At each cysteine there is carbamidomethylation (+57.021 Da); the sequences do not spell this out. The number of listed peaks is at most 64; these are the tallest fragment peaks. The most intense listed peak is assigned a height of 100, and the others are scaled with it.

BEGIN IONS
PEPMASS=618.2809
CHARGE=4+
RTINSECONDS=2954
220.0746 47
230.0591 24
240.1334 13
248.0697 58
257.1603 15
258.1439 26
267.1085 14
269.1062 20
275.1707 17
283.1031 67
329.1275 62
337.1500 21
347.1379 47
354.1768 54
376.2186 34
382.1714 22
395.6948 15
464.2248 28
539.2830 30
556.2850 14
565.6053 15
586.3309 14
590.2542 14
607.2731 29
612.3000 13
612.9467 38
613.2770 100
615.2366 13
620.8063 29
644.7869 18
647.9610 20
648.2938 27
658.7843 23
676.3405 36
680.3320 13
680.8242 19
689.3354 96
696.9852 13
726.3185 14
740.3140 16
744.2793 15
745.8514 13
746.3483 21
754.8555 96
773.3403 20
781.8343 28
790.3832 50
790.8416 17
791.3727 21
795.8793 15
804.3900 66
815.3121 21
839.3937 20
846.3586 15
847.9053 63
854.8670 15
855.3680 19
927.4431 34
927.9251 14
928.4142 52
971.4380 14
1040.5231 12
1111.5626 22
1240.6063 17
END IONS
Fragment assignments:
y11 2+	689.3354
y12 2+	754.8555
b3	283.1031
y13 2+	804.3900
y14 2+	847.9053
int(CSV-H2O)	329.1275
int(SC)	248.0697
a4	354.1768
y6	790.3832
int(CSV)	347.1379
int(SC-CO)	220.0746
y5	676.3405
y3	376.2186
y7	927.4431
y4	539.2830
y10 2+	620.8063
y7 2+	464.2248
y16 3+ 13C	648.2938
y2-NH3	258.1439
int(SC-H2O)	230.0591
b4	382.1714
y9	1111.5626
y12-NH3 2+	746.3483
int(MH)	269.1062
y16 3+	647.9610
y14-NH3 2+	839.3937
y11-NH3 2+	680.8242
y10	1240.6063
y2	275.1707
y2-H2O	257.1603
y13-NH3 2+	795.8793
y6 2+	395.6948
y14 3+	565.6053
int(HE)	267.1085
y9 2+	556.2850
y15 2+	927.9251
y16 2+	971.4380
y17 3+	696.9852
y12-H2O 2+	745.8514
y11-H2O 2+	680.3320
y8	1040.5231
Shortlist:
1) (-17.03)-QGNVFSCSVMHEALHNHYTQK (prob. 99%)
PTMs: cyclisation to pyroglutamate on the N-terminus; Formula: C106H156N32O33S2; Calculated monoisotopic mass: 2469.0954 Da; Precursor error: -0.4 ppm; Stretches of unproven order: Q1-N3, Q20-K21

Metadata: Taxonomy: Homo sapiens. Sample details: material: serum antibodies; clinical group: pemphigus; extract: desmoglein affinity column unbound fraction; method: LC-MS/MS, Q Exactive Plus. The data were collected using HCD fragmentation.